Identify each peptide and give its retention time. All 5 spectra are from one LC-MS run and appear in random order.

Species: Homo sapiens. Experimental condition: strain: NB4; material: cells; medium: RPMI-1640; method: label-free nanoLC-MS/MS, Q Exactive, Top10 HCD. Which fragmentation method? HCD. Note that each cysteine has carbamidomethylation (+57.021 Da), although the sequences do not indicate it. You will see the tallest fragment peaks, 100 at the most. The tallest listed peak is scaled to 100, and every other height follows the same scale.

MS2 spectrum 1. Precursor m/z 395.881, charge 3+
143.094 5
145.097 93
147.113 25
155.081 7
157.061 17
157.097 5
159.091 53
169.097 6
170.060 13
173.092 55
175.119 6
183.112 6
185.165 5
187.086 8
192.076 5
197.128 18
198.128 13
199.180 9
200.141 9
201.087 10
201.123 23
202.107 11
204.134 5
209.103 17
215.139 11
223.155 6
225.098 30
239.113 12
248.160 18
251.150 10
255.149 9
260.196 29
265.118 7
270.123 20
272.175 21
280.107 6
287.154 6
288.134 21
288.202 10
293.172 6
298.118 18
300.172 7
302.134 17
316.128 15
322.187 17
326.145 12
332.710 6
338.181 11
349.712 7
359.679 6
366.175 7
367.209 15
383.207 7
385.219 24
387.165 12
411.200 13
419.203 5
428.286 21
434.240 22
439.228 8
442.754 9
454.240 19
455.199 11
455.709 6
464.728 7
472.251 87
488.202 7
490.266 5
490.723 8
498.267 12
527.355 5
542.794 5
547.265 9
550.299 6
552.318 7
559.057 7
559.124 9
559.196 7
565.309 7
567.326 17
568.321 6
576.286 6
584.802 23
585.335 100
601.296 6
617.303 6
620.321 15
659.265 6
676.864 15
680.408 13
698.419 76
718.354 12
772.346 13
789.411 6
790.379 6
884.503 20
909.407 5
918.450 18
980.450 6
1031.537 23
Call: TAEWLLSHTK 99%
Peak assignments: 147.113 = y1; 248.160 = y2; 385.219 = y3; 472.251 = y4; 585.335 = y5; 293.172 = y5^2+; 698.419 = y6; 349.712 = y6^2+; 884.503 = y7; 442.754 = y7^2+; 542.794 = y9^2+; 173.092 = b2; 302.134 = b3; 601.296 = b5; 367.209 = y3-H2O; 454.240 = y4-H2O; 567.326 = y5-H2O; 680.408 = y6-H2O; 434.240 = y7-NH3^2+; 498.267 = y8-H2O^2+; 155.081 = b2-H2O; 145.097 = a2; 183.112 = internal LS-H2O; 201.087 = internal AE; 201.123 = internal LS; 225.098 = internal SH; 239.113 = internal HT; 272.175 = internal WL-CO; 288.134 = internal EW-CO; 298.118 = internal EW-H2O; 300.172 = internal WL; 316.128 = internal EW; 326.145 = internal SHT; 338.181 = internal LSH; 387.165 = internal AEW; 439.228 = internal LSHT; 159.091 = Imm-W
RT (min): 53.5

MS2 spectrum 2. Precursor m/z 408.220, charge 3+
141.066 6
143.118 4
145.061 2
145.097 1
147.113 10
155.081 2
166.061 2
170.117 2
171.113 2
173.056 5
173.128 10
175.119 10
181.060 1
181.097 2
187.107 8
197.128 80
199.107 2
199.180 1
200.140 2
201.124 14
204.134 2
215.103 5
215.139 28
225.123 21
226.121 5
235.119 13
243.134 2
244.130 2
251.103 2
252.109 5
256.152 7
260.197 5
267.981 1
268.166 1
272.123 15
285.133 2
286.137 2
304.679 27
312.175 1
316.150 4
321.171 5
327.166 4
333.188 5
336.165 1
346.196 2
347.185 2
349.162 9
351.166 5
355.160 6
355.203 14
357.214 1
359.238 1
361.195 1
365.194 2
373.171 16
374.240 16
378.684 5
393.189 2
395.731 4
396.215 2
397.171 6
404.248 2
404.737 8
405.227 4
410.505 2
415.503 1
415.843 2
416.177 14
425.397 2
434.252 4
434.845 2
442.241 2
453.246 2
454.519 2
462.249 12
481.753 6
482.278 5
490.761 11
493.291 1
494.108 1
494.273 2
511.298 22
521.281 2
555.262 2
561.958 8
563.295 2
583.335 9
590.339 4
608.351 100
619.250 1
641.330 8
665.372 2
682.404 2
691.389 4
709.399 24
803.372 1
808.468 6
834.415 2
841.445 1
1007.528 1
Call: ELGDVTPHNIK 99%
Peak assignments: 147.113 = y1; 260.197 = y2; 374.240 = y3; 511.298 = y4; 256.152 = y4^2+; 608.351 = y5; 304.679 = y5^2+; 709.399 = y6; 355.203 = y6^2+; 808.468 = y7; 404.737 = y7^2+; 462.249 = y8^2+; 490.761 = y9^2+; 243.134 = b2; 357.214 = y3-NH3; 493.291 = y4-H2O; 494.273 = y4-NH3; 691.389 = y6-H2O; 346.196 = y6-H2O^2+; 395.731 = y7-H2O^2+; 453.246 = y8-H2O^2+; 481.753 = y9-H2O^2+; 225.123 = b2-H2O; 397.171 = b4-H2O; 215.139 = a2; 143.118 = internal LG-CO; 145.061 = internal GD-CO; 171.113 = internal LG; 173.056 = internal GD; 173.128 = internal VT-CO; 181.097 = internal TP-H2O; 187.107 = internal DV-CO; 199.107 = internal TP; 201.124 = internal VT; 215.103 = internal DV; 235.119 = internal PH; 252.109 = internal HN; 272.123 = internal GDV; 286.137 = internal LGD; 316.150 = internal DVT; 336.165 = internal TPH; 349.162 = internal PHN; 365.194 = internal HNI; 373.171 = internal GDVT
RT (min): 41.6

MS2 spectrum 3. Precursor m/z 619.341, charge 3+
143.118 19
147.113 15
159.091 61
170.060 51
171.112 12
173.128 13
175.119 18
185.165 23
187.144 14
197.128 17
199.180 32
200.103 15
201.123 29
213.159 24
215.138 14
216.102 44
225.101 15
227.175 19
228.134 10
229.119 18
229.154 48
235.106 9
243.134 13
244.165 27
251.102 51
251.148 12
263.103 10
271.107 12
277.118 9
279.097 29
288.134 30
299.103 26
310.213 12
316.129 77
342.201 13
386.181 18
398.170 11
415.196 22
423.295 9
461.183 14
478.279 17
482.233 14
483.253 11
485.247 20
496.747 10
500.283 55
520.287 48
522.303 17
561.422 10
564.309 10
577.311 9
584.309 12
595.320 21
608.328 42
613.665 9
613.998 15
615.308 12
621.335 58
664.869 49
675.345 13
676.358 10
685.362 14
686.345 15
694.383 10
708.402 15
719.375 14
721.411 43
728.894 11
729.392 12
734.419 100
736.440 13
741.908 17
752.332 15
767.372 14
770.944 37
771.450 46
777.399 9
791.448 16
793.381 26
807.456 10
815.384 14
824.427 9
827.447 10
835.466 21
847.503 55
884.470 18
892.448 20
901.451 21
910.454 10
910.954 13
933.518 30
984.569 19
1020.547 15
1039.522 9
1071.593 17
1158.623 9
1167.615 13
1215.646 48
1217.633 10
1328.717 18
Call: WEVLIGSSHILTPTRF 99%
Peak assignments: 520.287 = y4; 621.335 = y5; 734.419 = y6; 847.503 = y7; 984.569 = y8; 1071.593 = y9; 1158.623 = y10; 1215.646 = y11; 608.328 = y11^2+; 664.869 = y12^2+; 721.411 = y13^2+; 770.944 = y14^2+; 835.466 = y15^2+; 316.129 = b2; 415.196 = b3; 288.134 = a2; 613.665 = prec-NH3^3+; 342.201 = internal EVL; 159.091 = Imm-W; 613.998 = prec-NH3^3+ M+1; 771.450 = y14^2+ M+1
RT (min): 87.6

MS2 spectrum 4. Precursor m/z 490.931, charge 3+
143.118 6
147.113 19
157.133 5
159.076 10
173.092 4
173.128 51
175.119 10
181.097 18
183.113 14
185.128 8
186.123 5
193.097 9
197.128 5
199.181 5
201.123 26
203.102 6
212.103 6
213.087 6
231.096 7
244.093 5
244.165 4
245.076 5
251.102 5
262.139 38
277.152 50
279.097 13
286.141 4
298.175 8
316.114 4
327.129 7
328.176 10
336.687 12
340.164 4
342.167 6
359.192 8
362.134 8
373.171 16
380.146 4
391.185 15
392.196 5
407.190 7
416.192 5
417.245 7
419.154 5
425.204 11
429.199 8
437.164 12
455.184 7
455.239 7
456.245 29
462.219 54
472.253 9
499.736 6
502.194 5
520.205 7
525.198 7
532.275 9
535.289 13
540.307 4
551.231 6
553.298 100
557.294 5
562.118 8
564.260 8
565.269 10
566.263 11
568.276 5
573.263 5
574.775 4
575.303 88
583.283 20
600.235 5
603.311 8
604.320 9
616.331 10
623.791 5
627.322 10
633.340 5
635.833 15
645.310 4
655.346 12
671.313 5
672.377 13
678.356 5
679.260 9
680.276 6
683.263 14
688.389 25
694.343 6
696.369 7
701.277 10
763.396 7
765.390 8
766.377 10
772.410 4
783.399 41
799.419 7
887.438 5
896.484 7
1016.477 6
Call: SLKPNDQILAEDK 99%
Peak assignments: 147.113 = y1; 262.139 = y2; 391.185 = y3; 462.219 = y4; 575.303 = y5; 688.389 = y6; 635.833 = y11^2+; 201.123 = b2; 540.307 = b5; 655.346 = b6; 328.176 = b6^2+; 783.399 = b7; 392.196 = b7^2+; 896.484 = b8; 373.171 = y3-H2O; 557.294 = y5-H2O; 799.419 = y7-NH3; 627.322 = y11-NH3^2+; 183.113 = b2-H2O; 765.390 = b7-H2O; 766.377 = b7-NH3; 173.128 = a2; 316.114 = internal AED; 327.129 = internal PND; 429.199 = internal LAED; 568.276 = internal PNDQI
RT (min): 46.2

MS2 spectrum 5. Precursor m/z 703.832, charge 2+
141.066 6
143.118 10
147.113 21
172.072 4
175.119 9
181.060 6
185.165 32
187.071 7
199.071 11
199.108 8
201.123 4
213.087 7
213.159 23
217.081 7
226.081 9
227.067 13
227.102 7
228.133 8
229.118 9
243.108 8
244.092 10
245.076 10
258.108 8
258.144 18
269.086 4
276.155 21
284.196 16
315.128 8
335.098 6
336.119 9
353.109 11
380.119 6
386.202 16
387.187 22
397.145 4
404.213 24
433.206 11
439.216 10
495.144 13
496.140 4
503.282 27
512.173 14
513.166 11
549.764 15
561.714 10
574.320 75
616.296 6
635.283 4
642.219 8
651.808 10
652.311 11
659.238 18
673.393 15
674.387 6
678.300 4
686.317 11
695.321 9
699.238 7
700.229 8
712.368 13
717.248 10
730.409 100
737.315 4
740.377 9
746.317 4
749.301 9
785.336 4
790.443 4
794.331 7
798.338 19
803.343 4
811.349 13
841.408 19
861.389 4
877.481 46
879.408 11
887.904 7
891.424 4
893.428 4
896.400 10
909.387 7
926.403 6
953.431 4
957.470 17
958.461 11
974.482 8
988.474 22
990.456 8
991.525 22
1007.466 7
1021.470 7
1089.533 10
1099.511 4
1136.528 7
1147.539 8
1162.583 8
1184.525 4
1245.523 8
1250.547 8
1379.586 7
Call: EDGNNFGVAVQEK 99%
Peak assignments: 147.113 = y1; 276.155 = y2; 404.213 = y3; 503.282 = y4; 574.320 = y5; 673.393 = y6; 730.409 = y7; 877.481 = y8; 991.525 = y9; 1162.583 = y11; 245.076 = b2; 258.144 = y2-H2O; 386.202 = y3-H2O; 387.187 = y3-NH3; 227.067 = b2-H2O; 512.173 = b5-H2O; 659.238 = b6-H2O; 717.248 = b7-NH3; 217.081 = a2; 695.321 = prec-NH3^2+; 172.072 = internal GN; 228.133 = internal VQ; 258.108 = internal QE
RT (min): 50.9